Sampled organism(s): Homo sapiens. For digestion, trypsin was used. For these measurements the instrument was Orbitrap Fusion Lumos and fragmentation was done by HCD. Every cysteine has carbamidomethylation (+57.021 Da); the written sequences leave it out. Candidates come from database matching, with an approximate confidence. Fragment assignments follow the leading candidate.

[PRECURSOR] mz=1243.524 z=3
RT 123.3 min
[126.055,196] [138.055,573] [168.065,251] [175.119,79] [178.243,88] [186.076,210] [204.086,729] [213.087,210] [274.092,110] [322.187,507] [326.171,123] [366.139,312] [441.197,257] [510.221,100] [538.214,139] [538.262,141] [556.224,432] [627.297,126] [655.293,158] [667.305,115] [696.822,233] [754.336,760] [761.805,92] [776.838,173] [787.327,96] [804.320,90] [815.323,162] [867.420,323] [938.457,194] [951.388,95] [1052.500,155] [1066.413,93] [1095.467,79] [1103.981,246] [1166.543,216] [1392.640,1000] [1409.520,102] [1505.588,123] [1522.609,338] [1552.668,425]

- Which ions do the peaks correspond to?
  y1 175.12, int(PD) 213.09, y2 322.19, int(IPD) 326.17, int(PDID) 441.20, y4 538.26, int(PDIDD) 556.22, int(PDIDDV) 655.29, y5 667.31, y12++ 696.82, y6 754.34, b13++ 761.81, y13++ 776.84, b7 804.32, y7 867.42, y8 938.46, b8 951.39, y9 1052.50, b9 1066.41, y19-NH3++ 1095.47, y19++ 1103.98, y10 1166.54, y12 1392.64, b12 1409.52, b13-NH3 1505.59, b13 1522.61, y13 1552.67

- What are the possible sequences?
  GDICKDDFDNDNIPDIDDVCPENNAISETDFR
How sure: almost certain, 99%

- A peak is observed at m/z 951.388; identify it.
  The signal at m/z 951.388 is annotated b8: the first 8 residues (GDICKDDF), charge 1+.